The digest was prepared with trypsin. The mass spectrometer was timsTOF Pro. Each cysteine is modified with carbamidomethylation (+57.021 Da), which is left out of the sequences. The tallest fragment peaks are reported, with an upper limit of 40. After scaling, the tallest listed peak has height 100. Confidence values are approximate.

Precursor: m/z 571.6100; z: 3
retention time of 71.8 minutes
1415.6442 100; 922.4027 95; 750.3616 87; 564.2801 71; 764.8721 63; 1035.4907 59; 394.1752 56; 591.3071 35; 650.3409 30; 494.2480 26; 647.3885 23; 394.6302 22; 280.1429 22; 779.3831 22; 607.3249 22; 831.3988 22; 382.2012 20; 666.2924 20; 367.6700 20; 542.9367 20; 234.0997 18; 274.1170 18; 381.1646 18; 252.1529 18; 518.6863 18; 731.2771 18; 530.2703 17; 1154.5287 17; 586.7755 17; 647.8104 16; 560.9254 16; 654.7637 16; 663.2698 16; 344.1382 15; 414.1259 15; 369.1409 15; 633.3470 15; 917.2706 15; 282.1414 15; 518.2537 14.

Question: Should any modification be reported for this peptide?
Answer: None to report.

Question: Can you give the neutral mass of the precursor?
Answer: Applying (m/z − 1.00728) × 3 yields 1711.808 Da.

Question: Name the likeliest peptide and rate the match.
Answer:
  SPIGWHIGDWGLCSK | 0.99

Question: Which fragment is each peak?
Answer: [(381.1646, "int GWH"), (394.1752, "y3"), (494.2480, "int IGWH"), (518.2537, "y9 2+"), (564.2801, "y5"), (586.7755, "y10 2+"), (591.3071, "int PIGWH"), (750.3616, "y6"), (764.8721, "y13 2+"), (922.4027, "y8"), (1035.4907, "y9"), (1154.5287, "y10-H2O"), (1415.6442, "y12")]

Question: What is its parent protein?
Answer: Papilin (paplna, A0A6P6R7G9, Carassius auratus), residues 500 to 514; it is shared, with other genes numbering 10.

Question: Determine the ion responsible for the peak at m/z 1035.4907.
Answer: The signal at m/z 1035.4907 corresponds to y9, namely the last 9 residues (IGDWGLCSK), charge 1+.

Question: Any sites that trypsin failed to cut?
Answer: No missed sites.